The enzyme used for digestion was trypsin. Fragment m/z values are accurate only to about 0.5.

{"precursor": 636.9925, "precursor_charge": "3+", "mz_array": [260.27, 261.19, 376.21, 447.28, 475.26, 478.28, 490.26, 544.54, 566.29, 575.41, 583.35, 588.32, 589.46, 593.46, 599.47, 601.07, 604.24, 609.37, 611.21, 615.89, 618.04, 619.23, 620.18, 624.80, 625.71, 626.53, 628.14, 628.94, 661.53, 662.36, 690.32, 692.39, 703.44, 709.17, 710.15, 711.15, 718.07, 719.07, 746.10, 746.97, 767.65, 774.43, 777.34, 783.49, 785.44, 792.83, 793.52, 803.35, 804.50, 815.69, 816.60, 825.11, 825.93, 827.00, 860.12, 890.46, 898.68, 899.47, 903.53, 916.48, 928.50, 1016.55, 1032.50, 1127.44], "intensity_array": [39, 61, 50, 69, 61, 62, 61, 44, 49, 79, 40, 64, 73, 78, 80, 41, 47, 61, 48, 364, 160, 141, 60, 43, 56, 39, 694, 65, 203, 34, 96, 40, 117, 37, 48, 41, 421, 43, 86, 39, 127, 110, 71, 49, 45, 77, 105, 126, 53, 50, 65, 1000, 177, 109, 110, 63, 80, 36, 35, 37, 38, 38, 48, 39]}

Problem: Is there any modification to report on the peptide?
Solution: Yes. Modification(s): oxidation on M2 and oxidation on M16.

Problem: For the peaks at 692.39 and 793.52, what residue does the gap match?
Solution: A gap of 101.13 fits threonine (T), residue mass 101.05.

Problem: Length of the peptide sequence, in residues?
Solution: Residue count: 17.

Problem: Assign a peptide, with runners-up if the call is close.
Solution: LM[+15.9949]DVISPTDKTVDALM[+15.9949]K
Probability: 0.99

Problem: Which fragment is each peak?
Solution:
m/z 825.11: y15++
m/z 718.07: y13++
m/z 661.53: y12++
m/z 618.04: y11++
m/z 767.65: y14++
m/z 793.52: y7
m/z 599.47: y16+++
m/z 898.68: y16++
m/z 588.32: b5
m/z 478.28: y4
m/z 261.19: b2
m/z 475.26: b4
m/z 376.21: b3
m/z 692.39: y6